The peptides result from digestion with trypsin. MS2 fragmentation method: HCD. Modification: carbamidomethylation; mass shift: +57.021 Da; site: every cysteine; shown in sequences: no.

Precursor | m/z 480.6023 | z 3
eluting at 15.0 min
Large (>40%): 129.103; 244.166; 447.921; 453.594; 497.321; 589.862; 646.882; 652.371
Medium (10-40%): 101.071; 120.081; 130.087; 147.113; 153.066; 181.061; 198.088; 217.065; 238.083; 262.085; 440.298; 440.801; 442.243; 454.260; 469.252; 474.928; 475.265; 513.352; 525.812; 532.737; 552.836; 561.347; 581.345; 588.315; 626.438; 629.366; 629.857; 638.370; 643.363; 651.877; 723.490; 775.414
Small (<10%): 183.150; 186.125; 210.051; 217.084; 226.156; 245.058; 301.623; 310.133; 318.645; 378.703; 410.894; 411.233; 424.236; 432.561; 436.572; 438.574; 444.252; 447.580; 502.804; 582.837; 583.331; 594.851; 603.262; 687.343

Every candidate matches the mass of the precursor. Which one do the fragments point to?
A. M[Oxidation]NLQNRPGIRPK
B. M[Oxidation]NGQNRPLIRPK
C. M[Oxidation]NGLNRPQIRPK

Which one? B, M[Oxidation]NGQNRPLIRPK.

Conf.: 0.99
Assignments:
| m/z | ion |
|---|---|
| 589.862 | y10(2+) |
| 129.103 | y1-18 |
| 497.321 | y8(2+) |
| 646.882 | y11(2+) |
| 244.166 | y2 |
| 475.265 | prec-17(3+) 13C |
| 474.928 | prec-17(3+) |
| 723.490 | y6 |
| 561.347 | y9(2+) |
| 513.352 | y4 |
| 638.370 | y11-17(2+) |
| 101.071 | imm Q |
| 147.113 | y1 |
| 552.836 | y9-17(2+) |
| 581.345 | y10-17(2+) |
| 262.085 | b2 |
| 198.088 | b2-64 |
| 130.087 | y1-17 |
| 626.438 | y5 |
| 440.298 | y7(2+) |
| 245.058 | b2-17 |
| 226.156 | y2-18 |